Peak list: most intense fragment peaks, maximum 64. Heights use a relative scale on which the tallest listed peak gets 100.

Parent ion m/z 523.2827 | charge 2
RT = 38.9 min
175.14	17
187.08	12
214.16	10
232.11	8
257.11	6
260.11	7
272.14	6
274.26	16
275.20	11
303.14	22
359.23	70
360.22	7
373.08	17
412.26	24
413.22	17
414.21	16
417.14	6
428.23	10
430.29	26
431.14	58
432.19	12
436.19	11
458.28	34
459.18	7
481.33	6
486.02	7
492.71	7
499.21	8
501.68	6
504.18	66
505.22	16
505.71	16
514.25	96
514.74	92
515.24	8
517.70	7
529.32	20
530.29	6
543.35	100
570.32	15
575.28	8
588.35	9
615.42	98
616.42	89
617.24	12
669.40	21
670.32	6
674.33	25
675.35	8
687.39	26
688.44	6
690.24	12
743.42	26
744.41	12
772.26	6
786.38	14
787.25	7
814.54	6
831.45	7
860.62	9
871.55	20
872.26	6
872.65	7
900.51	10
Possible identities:
#1 TGTGLSAVPSR (prob. 99%)
Mods: none; Theoretical neutral mass: 1044.5564 Da; Error: -5.3 ppm; Share of listed intensity explained: 33%; Bonds covered: 6 of 10; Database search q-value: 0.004; Species: Prymnesium parvum; Neutral mass: 1044.551 Da
Explained peaks: y1 at 175.14; a3 at 232.11; b3 at 260.11; y3 at 359.23; y3 isotope at 360.22; b5-H2O at 412.26; b5 at 430.29; y4 at 458.28; y4 isotope at 459.18; b6-H2O at 499.21; parent-H2O++ at 514.25; y5 at 529.32; y5 isotope at 530.29; b7-H2O at 570.32; b7 at 588.35; b8-H2O at 669.40; b8-H2O isotope at 670.32; b8 at 687.39; b8 isotope at 688.44; y8 at 786.38; y8 isotope at 787.25; b10 at 871.55

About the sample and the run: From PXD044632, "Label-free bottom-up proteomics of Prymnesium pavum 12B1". The sample comes from Prymnesium parvum. Experimental condition: strain: 12B1; material: lyophilized cell pellet; extract: tryptic peptides (urea/SDS lysate). Digestion of the proteins employed trypsin. Which instrument and fragmentation? Orbitrap Fusion and CID. MS2 resolution: low (0.5 m/z tolerance).